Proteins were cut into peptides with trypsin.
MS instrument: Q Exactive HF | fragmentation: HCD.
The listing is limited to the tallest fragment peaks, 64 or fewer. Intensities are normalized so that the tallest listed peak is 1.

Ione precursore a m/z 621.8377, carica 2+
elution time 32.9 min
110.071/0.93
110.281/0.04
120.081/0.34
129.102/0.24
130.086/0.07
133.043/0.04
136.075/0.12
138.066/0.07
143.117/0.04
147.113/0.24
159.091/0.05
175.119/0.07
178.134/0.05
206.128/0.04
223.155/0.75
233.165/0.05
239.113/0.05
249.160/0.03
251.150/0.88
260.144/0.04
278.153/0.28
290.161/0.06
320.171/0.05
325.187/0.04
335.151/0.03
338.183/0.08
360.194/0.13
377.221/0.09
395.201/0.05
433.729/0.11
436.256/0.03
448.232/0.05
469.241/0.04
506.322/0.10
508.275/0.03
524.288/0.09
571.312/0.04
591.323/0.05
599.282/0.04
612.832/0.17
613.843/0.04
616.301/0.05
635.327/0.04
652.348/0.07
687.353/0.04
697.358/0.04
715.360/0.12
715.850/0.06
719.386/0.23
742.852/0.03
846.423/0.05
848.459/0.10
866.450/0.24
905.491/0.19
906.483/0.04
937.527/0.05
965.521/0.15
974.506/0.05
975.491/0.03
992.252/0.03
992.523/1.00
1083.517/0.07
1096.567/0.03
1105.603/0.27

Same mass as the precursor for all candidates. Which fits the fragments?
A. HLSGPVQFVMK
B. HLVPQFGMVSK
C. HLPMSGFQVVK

A: HLSGPVQFVMK. b and y ions with a match: 19 for A, 5 for B and 6 for C.

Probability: 99%
Peak labels:
992.523 y9+
110.071 H immonium
251.150 b2+
223.155 a2+
120.081 F immonium
278.153 y2+
1105.603 y10+
129.102 y1-H2O+
866.450 b8+
147.113 y1+
719.386 b7+
905.491 y8+
612.832 precursor-H2O++
965.521 b9+
360.194 b7++
433.729 b8++
848.459 y7+
524.288 y4+
377.221 y3+
338.183 b3+
130.086 y1-NH3+
652.348 y5+
395.201 b4+
591.323 b6+
320.171 b3-H2O+
937.527 a9+
974.506 y9-H2O+
325.187 int. PVQ
635.327 y5-NH3+
260.144 y2-H2O+
1096.567 b10+
975.491 y9-NH3+